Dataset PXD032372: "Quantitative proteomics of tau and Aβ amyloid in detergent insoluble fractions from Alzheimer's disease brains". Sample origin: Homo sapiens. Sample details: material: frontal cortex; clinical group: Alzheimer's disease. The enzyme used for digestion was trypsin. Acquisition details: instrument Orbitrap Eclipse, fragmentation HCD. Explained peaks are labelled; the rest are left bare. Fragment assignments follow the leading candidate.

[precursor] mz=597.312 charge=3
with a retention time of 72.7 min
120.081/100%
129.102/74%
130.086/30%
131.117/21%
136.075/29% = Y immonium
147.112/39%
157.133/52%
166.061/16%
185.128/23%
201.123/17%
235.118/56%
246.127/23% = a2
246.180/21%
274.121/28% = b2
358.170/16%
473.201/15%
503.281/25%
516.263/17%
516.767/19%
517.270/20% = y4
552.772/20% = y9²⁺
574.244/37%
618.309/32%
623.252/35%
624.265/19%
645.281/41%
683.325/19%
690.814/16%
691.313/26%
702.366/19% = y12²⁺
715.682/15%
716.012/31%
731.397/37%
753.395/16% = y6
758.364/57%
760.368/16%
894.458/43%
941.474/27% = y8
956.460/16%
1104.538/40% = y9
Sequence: IC[Carbamidomethyl]LSLVYSTHVDQVR 90%
Formula: C78H128N22O24S | Calculated mass: 1788.9193 Da | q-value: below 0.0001 | Neutral mass: 1788.914 Da